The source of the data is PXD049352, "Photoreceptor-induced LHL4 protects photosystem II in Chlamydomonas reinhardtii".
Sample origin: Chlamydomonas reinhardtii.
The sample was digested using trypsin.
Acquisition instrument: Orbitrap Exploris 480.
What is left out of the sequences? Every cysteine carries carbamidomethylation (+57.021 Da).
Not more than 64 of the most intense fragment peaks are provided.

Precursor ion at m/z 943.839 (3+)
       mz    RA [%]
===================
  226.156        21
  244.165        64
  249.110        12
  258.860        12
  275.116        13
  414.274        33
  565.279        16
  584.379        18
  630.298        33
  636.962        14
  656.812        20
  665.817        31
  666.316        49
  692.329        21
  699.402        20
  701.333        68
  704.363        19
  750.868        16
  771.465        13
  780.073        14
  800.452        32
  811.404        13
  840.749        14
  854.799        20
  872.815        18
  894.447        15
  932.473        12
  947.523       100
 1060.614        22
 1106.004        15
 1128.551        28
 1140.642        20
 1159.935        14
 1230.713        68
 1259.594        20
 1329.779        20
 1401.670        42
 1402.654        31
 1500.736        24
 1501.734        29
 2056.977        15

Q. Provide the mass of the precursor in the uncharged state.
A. By the relation M = (m/z − 1.00728) × 3, M is 2828.495 Da.

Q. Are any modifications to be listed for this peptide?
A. No modification to report.

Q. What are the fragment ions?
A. y2-H2O at 226.156; y2 at 244.165; y4 at 414.274; y6 at 584.379; b11(2+) at 630.298; b12-H2O(2+) at 656.812; b12(2+) at 665.817; b12(2+) isotope at 666.316; b13-H2O(2+) at 692.329; y7 at 699.402; b13(2+) at 701.333; b14(2+) at 750.868; y8 at 800.452; y9 at 947.523; y10 at 1060.614; b10 at 1128.551; y12 at 1230.713; b11 at 1259.594; y13 at 1329.779; b13 at 1401.670; b14 at 1500.736; b14 isotope at 1501.734

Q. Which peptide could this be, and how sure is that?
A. EAELTNGRWAMAAVVGILFTDAVGLPK, firm

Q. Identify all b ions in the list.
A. b10, b11, b12, b13 and b14.

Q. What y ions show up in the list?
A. y2, y4, y6, y7, y8, y9, y10, y12 and y13.

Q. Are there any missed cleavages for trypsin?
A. Total missed: 1 (after R8).